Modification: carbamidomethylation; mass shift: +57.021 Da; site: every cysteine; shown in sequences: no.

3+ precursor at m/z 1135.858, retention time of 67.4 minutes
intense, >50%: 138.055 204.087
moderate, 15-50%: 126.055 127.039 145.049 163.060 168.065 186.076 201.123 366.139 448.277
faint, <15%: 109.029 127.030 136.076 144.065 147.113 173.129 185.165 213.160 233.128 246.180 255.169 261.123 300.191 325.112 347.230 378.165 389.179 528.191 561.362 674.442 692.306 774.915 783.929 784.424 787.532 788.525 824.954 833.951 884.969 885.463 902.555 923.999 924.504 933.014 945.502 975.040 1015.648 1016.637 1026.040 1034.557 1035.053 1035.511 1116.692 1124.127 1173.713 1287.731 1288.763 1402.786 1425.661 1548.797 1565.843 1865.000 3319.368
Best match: SLVYDN[+1540.5285]GTLDILITTVK, high
PTMs: an N-glycan of composition HexNAc2Hex7 on N6; Formula: C142H237N21O73; Calculated monoisotopic mass: 3404.5479 Da; Share of listed intensity explained: 68%; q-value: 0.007
Matched peaks: 204.087 HexNAc | 138.055 HexNAc fragment | 168.065 HexNAc-2H2O | 366.139 HexHexNAc | 186.076 HexNAc-H2O | 448.277 y(4) | 201.123 b(2) | 300.191 b(3) | 902.555 y(8) | 674.442 y(6) | 173.129 a(2) | 561.362 y(5) | 1015.648 y(9) | 1173.713 y(11) | 933.014 Y0++ | 347.230 y(3) | 787.532 y(7) | 185.165 internal LV-CO | 144.065 HexNAc fragment | 136.076 immonium Y | 1116.692 y(10) | 147.113 y(1) | 1035.053 Y1++ 13C | 528.191 Hex2HexNAc | 1565.843 y(14) | 1287.731 y(12) | 246.180 y(2) | 1865.000 Y0 | 1034.557 Y1++ | 1402.786 y(13) | 1548.797 y(14)-NH3 | 774.915 y(14)-NH3++ | 378.165 internal VYD | 213.160 internal LV

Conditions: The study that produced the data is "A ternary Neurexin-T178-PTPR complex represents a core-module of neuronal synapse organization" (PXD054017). The study's record names Mus musculus and Rattus norvegicus. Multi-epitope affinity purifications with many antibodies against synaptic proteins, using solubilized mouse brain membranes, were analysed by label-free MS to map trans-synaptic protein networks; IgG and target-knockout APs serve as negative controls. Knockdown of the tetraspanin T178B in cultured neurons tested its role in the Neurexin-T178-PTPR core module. For digestion, trypsin was used.